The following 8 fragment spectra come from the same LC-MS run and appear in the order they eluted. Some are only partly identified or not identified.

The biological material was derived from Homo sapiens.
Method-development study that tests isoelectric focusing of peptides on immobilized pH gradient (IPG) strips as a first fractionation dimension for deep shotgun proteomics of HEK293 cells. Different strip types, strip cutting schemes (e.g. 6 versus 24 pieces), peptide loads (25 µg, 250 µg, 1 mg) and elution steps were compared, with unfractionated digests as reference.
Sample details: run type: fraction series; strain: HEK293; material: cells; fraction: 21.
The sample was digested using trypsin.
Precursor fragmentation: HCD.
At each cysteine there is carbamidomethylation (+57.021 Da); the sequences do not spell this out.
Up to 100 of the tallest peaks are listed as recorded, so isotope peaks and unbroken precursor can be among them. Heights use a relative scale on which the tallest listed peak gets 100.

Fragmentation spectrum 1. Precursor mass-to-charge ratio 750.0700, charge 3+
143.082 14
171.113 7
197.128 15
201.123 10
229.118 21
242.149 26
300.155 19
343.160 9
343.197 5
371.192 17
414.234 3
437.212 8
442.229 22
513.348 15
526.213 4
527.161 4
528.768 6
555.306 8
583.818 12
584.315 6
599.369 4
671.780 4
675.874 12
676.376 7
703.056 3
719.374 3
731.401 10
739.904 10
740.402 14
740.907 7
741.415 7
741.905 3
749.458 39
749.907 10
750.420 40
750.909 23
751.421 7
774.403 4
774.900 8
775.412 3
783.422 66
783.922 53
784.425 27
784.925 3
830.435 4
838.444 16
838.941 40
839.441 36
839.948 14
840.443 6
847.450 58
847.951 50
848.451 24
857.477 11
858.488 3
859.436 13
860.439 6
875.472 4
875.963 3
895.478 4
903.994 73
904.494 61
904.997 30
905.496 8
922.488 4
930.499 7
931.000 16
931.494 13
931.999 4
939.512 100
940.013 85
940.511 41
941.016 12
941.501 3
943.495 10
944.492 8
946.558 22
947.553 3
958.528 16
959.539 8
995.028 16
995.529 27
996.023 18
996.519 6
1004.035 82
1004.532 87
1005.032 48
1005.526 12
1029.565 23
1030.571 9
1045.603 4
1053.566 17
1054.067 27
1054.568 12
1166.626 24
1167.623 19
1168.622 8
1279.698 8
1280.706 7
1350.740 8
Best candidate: AAVEALQSQALHATSQ(deam)QPLRK 80%; alternatively AAVEALQSQALHATSQQ(deam)PLRK 20%
Same sequence; the site is what is uncertain.
Taxon: Homo sapiens
Explained peaks for the leading candidate:
m/z 143.082: b2
m/z 171.113: int AV
m/z 201.123: int VE-CO
m/z 229.118: int VE
m/z 242.149: b3
m/z 300.155: int AVE
m/z 343.197: a4
m/z 371.192: b4
m/z 414.234: a5
m/z 442.229: b5
m/z 513.348: y4
m/z 555.306: b6
m/z 583.818: y10++
m/z 584.315: y10++ 13C
m/z 675.874: y12++
m/z 676.376: y12++ 13C
m/z 739.904: y13++
m/z 740.402: y13++ 13C
m/z 740.907: y13++ 13C2
m/z 741.415: y13++ 13C3
m/z 774.900: y14-NH3++
m/z 783.422: y14++
m/z 783.922: y14++ 13C
m/z 784.425: y14++ 13C2
m/z 784.925: y14++ 13C3
m/z 838.444: y15-H2O++
m/z 838.941: y15-NH3++
m/z 839.441: y15-NH3++ 13C
m/z 839.948: y15-NH3++ 13C2
m/z 840.443: y15-NH3++ 13C3
m/z 847.450: y15++
m/z 847.951: y15++ 13C
m/z 848.451: y15++ 13C2
m/z 857.477: y7
m/z 858.488: y7 13C
m/z 859.436: b17-H2O++
m/z 895.478: y16-NH3++
m/z 903.994: y16++
m/z 904.494: y16++ 13C
m/z 904.997: y16++ 13C2
m/z 905.496: y16++ 13C3
m/z 930.499: y17-H2O++
m/z 931.000: y17-NH3++
m/z 931.494: y17-NH3++ 13C
m/z 931.999: y17-NH3++ 13C2
m/z 939.512: y17++
m/z 940.013: y17++ 13C
m/z 940.511: y17++ 13C2
m/z 941.016: y17++ 13C3
m/z 941.501: y8-NH3
m/z 958.528: y8
m/z 959.539: y8 13C
m/z 995.028: y18-H2O++
m/z 995.529: y18-NH3++
m/z 996.023: y18-NH3++ 13C
m/z 996.519: y18-NH3++ 13C2
m/z 1004.035: y18++
m/z 1004.532: y18++ 13C
m/z 1005.032: y18++ 13C2
m/z 1005.526: y18++ 13C3
m/z 1029.565: y9
m/z 1030.571: y9 13C
m/z 1053.566: y19++
m/z 1054.067: y19++ 13C
m/z 1054.568: y19++ 13C2
m/z 1166.626: y10
m/z 1167.623: y10 13C
m/z 1168.622: y10 13C2
m/z 1279.698: y11
m/z 1280.706: y11 13C
m/z 1350.740: y12

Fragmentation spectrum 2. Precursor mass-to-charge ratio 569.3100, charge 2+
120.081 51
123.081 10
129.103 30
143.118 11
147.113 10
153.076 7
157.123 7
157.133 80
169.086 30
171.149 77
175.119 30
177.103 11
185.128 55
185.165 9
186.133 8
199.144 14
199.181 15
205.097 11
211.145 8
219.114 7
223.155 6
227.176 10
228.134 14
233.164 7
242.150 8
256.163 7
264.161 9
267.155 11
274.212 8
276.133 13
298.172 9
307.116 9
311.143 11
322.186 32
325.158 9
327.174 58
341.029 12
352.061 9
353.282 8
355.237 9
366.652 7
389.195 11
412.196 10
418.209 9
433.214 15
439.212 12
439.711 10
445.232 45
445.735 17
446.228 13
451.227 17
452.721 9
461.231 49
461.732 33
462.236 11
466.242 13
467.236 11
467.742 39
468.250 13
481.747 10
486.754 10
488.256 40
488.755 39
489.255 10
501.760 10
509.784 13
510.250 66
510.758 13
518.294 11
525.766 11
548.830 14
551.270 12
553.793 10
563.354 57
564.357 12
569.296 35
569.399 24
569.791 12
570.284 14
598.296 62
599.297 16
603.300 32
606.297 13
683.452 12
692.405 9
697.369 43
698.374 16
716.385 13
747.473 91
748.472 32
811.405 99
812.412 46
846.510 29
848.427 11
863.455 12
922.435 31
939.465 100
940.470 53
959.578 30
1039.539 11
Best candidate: VVQNVFQ(deam)FR 90%
Calculated mass: 1136.5978 Da | Backbone bonds with an ion: 7 of 8 | Taxon: Homo sapiens
Explained peaks:
m/z 120.081: F immonium
m/z 171.149: a2
m/z 175.119: y1
m/z 199.144: b2
m/z 322.186: y2
m/z 433.214: y3-H2O
m/z 451.227: y3
m/z 598.296: y4
m/z 599.297: y4 13C
m/z 697.369: y5
m/z 698.374: y5 13C
m/z 811.405: y6
m/z 812.412: y6 13C
m/z 922.435: y7-NH3
m/z 939.465: y7
m/z 940.470: y7 13C

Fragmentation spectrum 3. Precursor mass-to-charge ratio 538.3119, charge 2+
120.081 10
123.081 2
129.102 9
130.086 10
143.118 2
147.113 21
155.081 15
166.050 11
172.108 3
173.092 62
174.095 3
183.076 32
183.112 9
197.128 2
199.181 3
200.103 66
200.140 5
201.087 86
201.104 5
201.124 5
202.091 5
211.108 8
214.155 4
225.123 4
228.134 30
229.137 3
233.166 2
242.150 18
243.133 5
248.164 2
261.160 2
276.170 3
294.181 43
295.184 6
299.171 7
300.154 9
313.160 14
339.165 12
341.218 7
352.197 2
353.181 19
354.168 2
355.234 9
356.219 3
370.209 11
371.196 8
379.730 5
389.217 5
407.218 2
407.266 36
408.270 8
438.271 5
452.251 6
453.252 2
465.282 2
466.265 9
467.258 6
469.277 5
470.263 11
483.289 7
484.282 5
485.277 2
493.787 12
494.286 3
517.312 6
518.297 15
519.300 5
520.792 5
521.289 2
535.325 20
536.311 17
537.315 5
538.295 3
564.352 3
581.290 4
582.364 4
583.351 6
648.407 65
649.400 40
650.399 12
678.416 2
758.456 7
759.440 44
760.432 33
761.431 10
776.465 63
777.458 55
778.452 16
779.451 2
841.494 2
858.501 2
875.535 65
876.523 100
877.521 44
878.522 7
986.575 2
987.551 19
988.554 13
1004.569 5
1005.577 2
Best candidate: AQ(deam)VQLQLFK 90%; alternatively AQVQ(deam)LQLFK 10%
Same sequence; the site is what is uncertain.
Calculated mass: 1074.6073 Da | Backbone bonds with an ion: 8 of 8 | Taxon: Homo sapiens
Explained peaks for the leading candidate:
m/z 120.081: F immonium
m/z 129.102: y1-H2O
m/z 130.086: y1-NH3
m/z 147.113: y1
m/z 173.092: a2
m/z 174.095: a2 13C
m/z 183.076: b2-H2O
m/z 200.140: int VQ-CO
m/z 201.087: b2
m/z 202.091: b2 13C
m/z 214.155: int QL-CO
m/z 228.134: int VQ
m/z 229.137: int VQ 13C
m/z 233.166: int LF-CO
m/z 242.150: int QL
m/z 261.160: int LF
m/z 276.170: y2-H2O
m/z 294.181: y2
m/z 295.184: y2 13C
m/z 300.154: b3
m/z 341.218: int VQL
m/z 355.234: int LQL
m/z 370.209: int QLQ
m/z 389.217: int QLF
m/z 407.266: y3
m/z 408.270: y3 13C
m/z 438.271: y7++
m/z 469.277: int VQLQ
m/z 470.263: int Q(deam)VQL
m/z 483.289: int QLQL
m/z 517.312: y4-H2O
m/z 518.297: y4-NH3
m/z 519.300: y4-NH3 13C
m/z 535.325: y4
m/z 648.407: y5
m/z 759.440: y6-NH3
m/z 776.465: y6
m/z 858.501: y7-NH3
m/z 875.535: y7
m/z 987.551: y8-NH3
m/z 988.554: y8-NH3 13C
m/z 1004.569: y8
m/z 1005.577: y8 13C

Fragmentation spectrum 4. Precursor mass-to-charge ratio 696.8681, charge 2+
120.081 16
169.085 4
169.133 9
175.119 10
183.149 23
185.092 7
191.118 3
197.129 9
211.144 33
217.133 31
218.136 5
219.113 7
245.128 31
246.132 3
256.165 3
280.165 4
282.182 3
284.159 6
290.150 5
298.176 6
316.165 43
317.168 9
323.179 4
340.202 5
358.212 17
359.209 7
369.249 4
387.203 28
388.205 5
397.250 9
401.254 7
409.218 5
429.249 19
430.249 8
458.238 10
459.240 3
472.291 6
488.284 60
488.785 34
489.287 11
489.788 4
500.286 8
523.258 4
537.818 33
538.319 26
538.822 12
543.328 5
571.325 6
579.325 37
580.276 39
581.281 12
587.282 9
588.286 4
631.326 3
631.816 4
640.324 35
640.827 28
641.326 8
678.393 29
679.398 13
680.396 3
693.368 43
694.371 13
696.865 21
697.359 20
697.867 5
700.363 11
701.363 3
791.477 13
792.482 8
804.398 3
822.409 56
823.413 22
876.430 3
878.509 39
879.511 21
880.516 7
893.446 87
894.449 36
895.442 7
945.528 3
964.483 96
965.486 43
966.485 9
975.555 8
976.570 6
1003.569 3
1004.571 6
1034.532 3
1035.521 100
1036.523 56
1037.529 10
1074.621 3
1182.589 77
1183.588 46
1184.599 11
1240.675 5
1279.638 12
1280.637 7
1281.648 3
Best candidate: LPFAAAQ(deam)IGNSFR 99%
Calculated mass: 1391.7197 Da | Backbone bonds with an ion: 10 of 12 | Taxon: Homo sapiens
Explained peaks:
m/z 120.081: F immonium
m/z 175.119: y1
m/z 183.149: a2
m/z 191.118: int FA-CO
m/z 211.144: b2
m/z 217.133: int PF-CO
m/z 218.136: int PF-CO 13C
m/z 219.113: int FA
m/z 245.128: int PF
m/z 246.132: int PF 13C
m/z 290.150: int FAA
m/z 316.165: int PFA
m/z 317.168: int PFA 13C
m/z 340.202: b3-H2O
m/z 358.212: b3
m/z 387.203: int PFAA
m/z 388.205: int PFAA 13C
m/z 401.254: a4
m/z 409.218: y3
m/z 429.249: b4
m/z 430.249: b4 13C
m/z 458.238: int PFAAA
m/z 459.240: int PFAAA 13C
m/z 472.291: a5
m/z 500.286: b5
m/z 523.258: y4
m/z 543.328: a6
m/z 571.325: b6
m/z 587.282: int PFAAAQ(deam)
m/z 588.286: int PFAAAQ(deam) 13C
m/z 631.816: y12-NH3++
m/z 640.324: y12++
m/z 640.827: y12++ 13C
m/z 641.326: y12++ 13C2
m/z 693.368: y6
m/z 694.371: y6 13C
m/z 696.865: precursor++
m/z 700.363: b7
m/z 701.363: b7 13C
m/z 804.398: y7-H2O
m/z 822.409: y7
m/z 823.413: y7 13C
m/z 893.446: y8
m/z 894.449: y8 13C
m/z 964.483: y9
m/z 965.486: y9 13C
m/z 966.485: y9 13C2
m/z 1035.521: y10
m/z 1036.523: y10 13C
m/z 1037.529: y10 13C2
m/z 1182.589: y11
m/z 1183.588: y11 13C
m/z 1184.599: y11 13C2
m/z 1279.638: y12
m/z 1280.637: y12 13C
m/z 1281.648: y12 13C2

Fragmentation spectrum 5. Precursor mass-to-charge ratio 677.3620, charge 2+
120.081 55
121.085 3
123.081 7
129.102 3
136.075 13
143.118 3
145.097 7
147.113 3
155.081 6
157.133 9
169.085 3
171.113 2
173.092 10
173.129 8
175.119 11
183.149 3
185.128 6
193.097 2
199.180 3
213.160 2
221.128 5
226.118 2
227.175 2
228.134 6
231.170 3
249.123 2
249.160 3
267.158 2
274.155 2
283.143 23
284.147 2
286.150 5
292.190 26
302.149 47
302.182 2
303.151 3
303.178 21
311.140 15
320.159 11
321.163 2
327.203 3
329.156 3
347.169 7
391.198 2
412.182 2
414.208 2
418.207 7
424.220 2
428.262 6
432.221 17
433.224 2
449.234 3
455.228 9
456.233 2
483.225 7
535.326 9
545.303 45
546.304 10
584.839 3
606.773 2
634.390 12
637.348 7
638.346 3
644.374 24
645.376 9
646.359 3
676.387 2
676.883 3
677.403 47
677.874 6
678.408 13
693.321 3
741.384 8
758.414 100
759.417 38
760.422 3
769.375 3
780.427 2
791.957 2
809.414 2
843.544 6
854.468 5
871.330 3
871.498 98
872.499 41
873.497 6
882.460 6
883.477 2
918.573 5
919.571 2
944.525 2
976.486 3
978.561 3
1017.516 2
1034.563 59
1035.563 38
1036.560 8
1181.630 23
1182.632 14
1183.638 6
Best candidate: ATFYLNVLQ(deam)QR 99%
Calculated mass: 1352.7089 Da | Backbone bonds with an ion: 9 of 10 | Taxon: Homo sapiens
Explained peaks:
m/z 120.081: F immonium
m/z 121.085: F immonium 13C
m/z 136.075: Y immonium
m/z 145.097: a2
m/z 155.081: b2-H2O
m/z 173.092: b2
m/z 175.119: y1
m/z 213.160: int VL
m/z 221.128: int TF-CO
m/z 228.134: int LN
m/z 249.123: int TF
m/z 283.143: int FY-CO
m/z 284.147: int FY-CO 13C
m/z 286.150: y2-NH3
m/z 302.149: b3-H2O
m/z 303.151: b3-H2O 13C
m/z 303.178: y2
m/z 311.140: int FY
m/z 320.159: b3
m/z 321.163: b3 13C
m/z 327.203: int LNV
m/z 391.198: int YLN
m/z 414.208: y3-H2O
m/z 424.220: int FYL
m/z 432.221: y3
m/z 433.224: y3 13C
m/z 455.228: a4
m/z 456.233: a4 13C
m/z 483.225: b4
m/z 545.303: y4
m/z 546.304: y4 13C
m/z 644.374: y5
m/z 645.376: y5 13C
m/z 693.321: b6-NH3
m/z 741.384: y6-NH3
m/z 758.414: y6
m/z 759.417: y6 13C
m/z 760.422: y6 13C2
m/z 809.414: b7
m/z 854.468: y7-NH3
m/z 871.498: y7
m/z 872.499: y7 13C
m/z 873.497: y7 13C2
m/z 1034.563: y8
m/z 1035.563: y8 13C
m/z 1036.560: y8 13C2
m/z 1181.630: y9
m/z 1182.632: y9 13C
m/z 1183.638: y9 13C2

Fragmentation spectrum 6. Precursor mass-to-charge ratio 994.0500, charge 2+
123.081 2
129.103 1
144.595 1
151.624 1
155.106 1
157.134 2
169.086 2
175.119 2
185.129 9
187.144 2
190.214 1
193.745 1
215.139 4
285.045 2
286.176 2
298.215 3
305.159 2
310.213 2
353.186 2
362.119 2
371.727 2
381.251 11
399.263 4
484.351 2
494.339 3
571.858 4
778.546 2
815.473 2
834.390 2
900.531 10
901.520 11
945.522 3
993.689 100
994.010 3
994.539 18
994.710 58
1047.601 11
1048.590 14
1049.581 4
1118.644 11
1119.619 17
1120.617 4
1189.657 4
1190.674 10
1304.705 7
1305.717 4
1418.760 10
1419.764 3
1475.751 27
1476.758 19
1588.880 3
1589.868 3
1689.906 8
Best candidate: ALITLGNN(deam)AAFSVNQAIIR 45%; alternatively ALITLGNNAAFSVN(deam)QAIIR 25%; alternatively ALITLGNNAAFSVNQ(deam)AIIR 25%
Same sequence; the site is what is uncertain.
Taxon: Homo sapiens
Explained peaks for the leading candidate:
m/z 157.134: a2
m/z 175.119: y1
m/z 185.129: b2
m/z 187.144: int IT-CO
m/z 215.139: int IT
m/z 298.215: b3
m/z 381.251: b4-H2O
m/z 399.263: b4
m/z 494.339: b5-H2O
m/z 900.531: y8
m/z 1047.601: y9
m/z 1118.644: y10
m/z 1304.705: y12
m/z 1305.717: y12 13C
m/z 1418.760: y13
m/z 1419.764: y13 13C
m/z 1475.751: y14
m/z 1476.758: y14 13C
m/z 1689.906: y16

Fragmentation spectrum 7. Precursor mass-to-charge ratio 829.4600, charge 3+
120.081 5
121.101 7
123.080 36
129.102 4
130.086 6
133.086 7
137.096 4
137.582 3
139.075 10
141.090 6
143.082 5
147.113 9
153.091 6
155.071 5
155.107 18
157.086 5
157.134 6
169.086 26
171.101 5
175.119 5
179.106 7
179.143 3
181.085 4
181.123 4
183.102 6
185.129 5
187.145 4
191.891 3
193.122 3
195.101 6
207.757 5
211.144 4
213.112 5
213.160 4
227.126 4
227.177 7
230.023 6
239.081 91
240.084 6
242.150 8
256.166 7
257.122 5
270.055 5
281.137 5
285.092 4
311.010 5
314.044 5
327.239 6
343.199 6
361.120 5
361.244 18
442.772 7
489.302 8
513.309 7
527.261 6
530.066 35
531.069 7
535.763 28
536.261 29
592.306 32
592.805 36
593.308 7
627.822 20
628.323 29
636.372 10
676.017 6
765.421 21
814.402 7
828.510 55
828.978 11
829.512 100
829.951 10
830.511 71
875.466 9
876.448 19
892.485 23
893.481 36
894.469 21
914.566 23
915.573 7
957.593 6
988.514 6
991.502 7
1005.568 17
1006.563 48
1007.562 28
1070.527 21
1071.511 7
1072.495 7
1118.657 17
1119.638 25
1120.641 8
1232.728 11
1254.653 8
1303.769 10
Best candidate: AALSSQQQQQLALLLQQ(deam)FQTLK 98%
Calculated mass: 2485.3540 Da | Backbone bonds with an ion: 15 of 21 | Taxon: Homo sapiens
Explained peaks:
m/z 120.081: F immonium
m/z 129.102: y1-H2O
m/z 130.086: y1-NH3
m/z 143.082: b2
m/z 147.113: y1
m/z 181.123: y3++
m/z 256.166: b3
m/z 343.199: b4
m/z 361.244: y3
m/z 489.302: y4
m/z 636.372: y5
m/z 765.421: y6
m/z 814.402: b8
m/z 875.466: y7-H2O
m/z 876.448: y7-NH3
m/z 893.481: y7
m/z 1006.563: y8
m/z 1007.562: y8 13C
m/z 1070.527: b10
m/z 1119.638: y9
m/z 1120.641: y9 13C
m/z 1232.728: y10
m/z 1254.653: b12
m/z 1303.769: y11

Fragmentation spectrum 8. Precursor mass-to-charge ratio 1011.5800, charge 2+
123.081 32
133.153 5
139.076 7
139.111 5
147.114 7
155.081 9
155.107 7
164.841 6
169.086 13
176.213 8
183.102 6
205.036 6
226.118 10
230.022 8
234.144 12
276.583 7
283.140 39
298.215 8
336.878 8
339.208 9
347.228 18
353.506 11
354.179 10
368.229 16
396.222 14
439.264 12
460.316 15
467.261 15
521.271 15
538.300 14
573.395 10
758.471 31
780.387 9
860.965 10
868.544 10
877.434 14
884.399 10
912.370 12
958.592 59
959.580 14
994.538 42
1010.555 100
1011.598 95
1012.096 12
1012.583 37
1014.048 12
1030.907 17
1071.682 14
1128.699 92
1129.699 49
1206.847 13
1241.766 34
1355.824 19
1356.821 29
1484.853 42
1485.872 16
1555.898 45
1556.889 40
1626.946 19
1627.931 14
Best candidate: GPQLAAQ(deam)NLGISLANLLLSK 90%; alternatively GPQLAAQN(deam)LGISLANLLLSK 10%
Same sequence; the site is what is uncertain.
Calculated mass: 2021.1521 Da | Backbone bonds with an ion: 16 of 19 | Taxon: Homo sapiens
Explained peaks for the leading candidate:
m/z 147.114: y1
m/z 155.081: b2
m/z 226.118: int PQ
m/z 234.144: y2
m/z 283.140: b3
m/z 347.228: y3
m/z 368.229: a4
m/z 396.222: b4
m/z 439.264: a5
m/z 460.316: y4
m/z 467.261: b5
m/z 521.271: b6-NH3
m/z 538.300: b6
m/z 573.395: y5
m/z 758.471: y7
m/z 877.434: b9-NH3
m/z 958.592: y9
m/z 1071.682: y10
m/z 1128.699: y11
m/z 1129.699: y11 13C
m/z 1241.766: y12
m/z 1355.824: y13
m/z 1356.821: y13 13C
m/z 1484.853: y14
m/z 1555.898: y15
m/z 1556.889: y15 13C
m/z 1626.946: y16